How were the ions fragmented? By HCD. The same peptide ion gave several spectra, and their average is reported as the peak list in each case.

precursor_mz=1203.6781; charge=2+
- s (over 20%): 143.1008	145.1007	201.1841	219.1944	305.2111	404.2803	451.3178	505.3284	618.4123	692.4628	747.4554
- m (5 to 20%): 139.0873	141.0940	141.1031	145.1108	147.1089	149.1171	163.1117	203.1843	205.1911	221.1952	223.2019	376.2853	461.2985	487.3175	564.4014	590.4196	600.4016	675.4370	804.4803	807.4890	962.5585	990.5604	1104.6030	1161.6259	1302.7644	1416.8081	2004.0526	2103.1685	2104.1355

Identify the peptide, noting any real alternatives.
[iTRAQ8plex]-VTIEGWNGPVEIDQIK[iTRAQ8plex]
Confidence: firm, 99%

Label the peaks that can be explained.
cleaved tag (305.2111), a1 (376.2853), b1 (404.2803), y1 (451.3178), b2-18 (487.3175), b2 (505.3284), y2 (564.4014), a3 (590.4196), b3-18 (600.4016), b3 (618.4123), y3-17 (675.4370), y3 (692.4628), b4 (747.4554), b5 (804.4803), y4 (807.4890), a6 (962.5585), b6 (990.5604), b7 (1104.6030), b8 (1161.6259), y9 (1302.7644), y10 (1416.8081)

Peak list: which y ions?
y1, y2, y3, y4, y9 and y10.

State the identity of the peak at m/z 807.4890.
That's y4 at m/z 807.4890, in other words the last 4 residues (DQIK), charge 1+.